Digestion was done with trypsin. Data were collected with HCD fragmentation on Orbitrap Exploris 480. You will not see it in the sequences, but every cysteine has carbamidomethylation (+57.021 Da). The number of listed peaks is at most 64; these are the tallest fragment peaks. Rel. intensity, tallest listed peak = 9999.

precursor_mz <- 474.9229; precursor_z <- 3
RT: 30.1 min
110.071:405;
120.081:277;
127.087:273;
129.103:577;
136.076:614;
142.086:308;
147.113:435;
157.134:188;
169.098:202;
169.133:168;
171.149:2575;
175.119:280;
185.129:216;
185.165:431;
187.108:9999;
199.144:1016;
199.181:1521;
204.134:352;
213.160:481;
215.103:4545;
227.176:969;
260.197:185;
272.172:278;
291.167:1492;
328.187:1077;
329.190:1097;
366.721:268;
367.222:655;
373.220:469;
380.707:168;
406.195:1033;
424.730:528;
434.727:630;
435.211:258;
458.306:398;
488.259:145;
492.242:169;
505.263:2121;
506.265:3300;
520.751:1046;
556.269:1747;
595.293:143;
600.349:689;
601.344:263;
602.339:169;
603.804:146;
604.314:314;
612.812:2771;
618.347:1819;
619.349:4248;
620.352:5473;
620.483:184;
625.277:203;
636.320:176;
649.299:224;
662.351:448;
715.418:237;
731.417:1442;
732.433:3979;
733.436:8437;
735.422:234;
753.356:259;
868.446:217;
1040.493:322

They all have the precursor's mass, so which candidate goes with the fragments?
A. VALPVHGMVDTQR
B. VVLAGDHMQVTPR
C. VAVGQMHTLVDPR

Pick B, VVLAGDHMQVTPR.

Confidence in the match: secure
Annotated peaks: 175.119 = y1 +R, 272.172 = y2 +P, 373.220 = y3 +T, 600.349 = y5 +QV, 868.446 = y7 +HM, 434.727 = y7^2, 492.242 = y8^2 +D, 1040.493 = y9 +G, 520.751 = y9^2, 556.269 = y10^2 +A, 612.812 = y11^2 +L, 662.351 = y12^2 +V, 199.144 = b2 +VV, 603.804 = y11-18^2, 171.149 = a2, 110.071 = Imm-H